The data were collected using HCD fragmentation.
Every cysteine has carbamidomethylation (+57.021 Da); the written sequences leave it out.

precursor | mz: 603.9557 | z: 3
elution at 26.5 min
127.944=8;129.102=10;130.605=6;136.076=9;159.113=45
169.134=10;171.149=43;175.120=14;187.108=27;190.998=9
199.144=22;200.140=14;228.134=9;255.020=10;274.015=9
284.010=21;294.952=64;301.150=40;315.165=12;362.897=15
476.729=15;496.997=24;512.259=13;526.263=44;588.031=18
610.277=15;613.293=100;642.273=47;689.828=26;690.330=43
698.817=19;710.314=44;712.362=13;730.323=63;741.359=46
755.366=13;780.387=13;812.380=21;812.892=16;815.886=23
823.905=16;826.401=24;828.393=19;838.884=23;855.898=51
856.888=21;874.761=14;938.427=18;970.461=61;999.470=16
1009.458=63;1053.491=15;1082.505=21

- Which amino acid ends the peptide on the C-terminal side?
  Arginine, symbol R.

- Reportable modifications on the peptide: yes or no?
  Yes, namely oxidation on M7.

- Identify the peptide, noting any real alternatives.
  1. VSNILHM(+15.99)NGSQSSTYR | confident

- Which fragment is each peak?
  175.12 (y1+), 526.26 (y4+), 613.29 (y5+), 741.36 (y6+), 828.39 (y7+), 642.27 (y11++), 698.82 (y12++), 755.37 (y13++), 812.38 (y14++), 855.90 (y15++), 187.11 (b2+), 301.15 (b3+), 610.28 (y11-CH4SO++), 780.39 (y14-CH4SO++), 823.91 (y15-CH4SO++), 159.11 (a2+), 315.17 (SNI internal), 136.08 (imm. Y)

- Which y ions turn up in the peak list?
  y1, y4, y5, y6, y7, y11, y12, y13, y14 and y15.

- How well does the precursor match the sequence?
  -1.3 ppm, based on a calculated m/z of 603.9565.

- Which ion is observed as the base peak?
  m/z: 613.293 | Ion: y5+ | Description: the last 5 residues (SSTYR), charge 1+

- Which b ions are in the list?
  b2 and b3.